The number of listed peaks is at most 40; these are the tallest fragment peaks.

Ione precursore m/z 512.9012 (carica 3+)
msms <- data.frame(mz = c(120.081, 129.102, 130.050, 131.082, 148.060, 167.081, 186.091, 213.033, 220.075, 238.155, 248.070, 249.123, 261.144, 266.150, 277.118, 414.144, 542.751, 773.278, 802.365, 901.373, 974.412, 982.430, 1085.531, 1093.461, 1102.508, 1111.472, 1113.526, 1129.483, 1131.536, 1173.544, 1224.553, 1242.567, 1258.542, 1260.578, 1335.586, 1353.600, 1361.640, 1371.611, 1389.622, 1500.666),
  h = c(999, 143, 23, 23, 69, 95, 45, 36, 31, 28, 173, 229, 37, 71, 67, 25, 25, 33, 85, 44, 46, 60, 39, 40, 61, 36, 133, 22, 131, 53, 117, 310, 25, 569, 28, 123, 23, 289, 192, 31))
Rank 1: FESAKGDFEKVLE + a calcium ion in place of two protons (+37.947 Da) (site open) (highly likely)
Species: Homo sapiens
Peak labels: 148.060: y1, 261.144: y2, 802.365: y6, 974.412: y8, 1102.508: y9, 1173.544: y10, 1260.578: y11, 277.118: b2, 130.050: y1-H2O, 542.751: y9-H2O++, 1242.567: y11-H2O, 1258.542: b11-H2O, 249.123: a2, 120.081: Imm-F

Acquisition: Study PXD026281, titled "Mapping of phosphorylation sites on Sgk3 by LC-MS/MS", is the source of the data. Source organism: Homo sapiens. The study maps phosphorylation sites on recombinant human Sgk3 kinase purified from two expression hosts, insect Sf9 cells and human HEK 293T cells, to check stimulation loop, turn motif and hydrophobic motif phosphorylation. Each purified protein was digested with GluC and analysed by LC-MS/MS. Recorded for this sample: strain: HEK 293T cells (expression host); material: purified recombinant Sgk3 protein; extract: GluC digest. The protein sample was treated with Glu-C for digestion. The experiment used Q Exactive as its mass spectrometer. Peaks come from MaxQuant's processed lists, in which most multiply charged fragments are given as 1+.